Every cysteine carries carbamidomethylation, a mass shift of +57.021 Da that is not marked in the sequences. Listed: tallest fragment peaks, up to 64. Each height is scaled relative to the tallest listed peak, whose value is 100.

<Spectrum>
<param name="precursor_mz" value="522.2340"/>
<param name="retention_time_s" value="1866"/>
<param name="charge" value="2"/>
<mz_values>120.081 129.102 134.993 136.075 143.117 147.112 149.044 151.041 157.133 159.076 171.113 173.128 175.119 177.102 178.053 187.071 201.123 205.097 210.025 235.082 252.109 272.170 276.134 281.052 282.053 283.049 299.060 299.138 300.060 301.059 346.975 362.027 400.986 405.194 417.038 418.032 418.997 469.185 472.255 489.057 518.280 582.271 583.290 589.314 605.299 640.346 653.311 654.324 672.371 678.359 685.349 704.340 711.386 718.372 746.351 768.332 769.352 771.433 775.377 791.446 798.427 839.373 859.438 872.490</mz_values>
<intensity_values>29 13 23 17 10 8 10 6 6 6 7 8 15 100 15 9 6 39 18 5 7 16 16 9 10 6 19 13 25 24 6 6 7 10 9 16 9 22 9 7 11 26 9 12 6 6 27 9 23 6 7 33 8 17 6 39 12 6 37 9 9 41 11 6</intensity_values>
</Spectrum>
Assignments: a2 = 177.102, y7 = 839.373, b2 = 205.097, y6 = 768.332, y7-64 = 775.377, y6-64 = 704.340, imm(F) = 120.081, y5 = 653.311, y4 = 582.271, y3 = 469.185, b3 = 276.134, y1 = 175.119, y5-64 = 589.314, y3-64 = 405.194
Peptide: GFADAIM[+15.9949]M[+15.9949]R, probability 99%
Modified residues: oxidation on M7 and oxidation on M8
Elemental formula: C43H70N12O14S2
Precursor error: -4.0 ppm
Matched intensity: 46%
Bonds covered: 6 of 8
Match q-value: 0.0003
Observed mass: 1042.453 Da
Stretches of unproven order: G1-F2

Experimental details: Digestion enzyme: trypsin. How were the spectra acquired? On LTQ Orbitrap Elite, using HCD.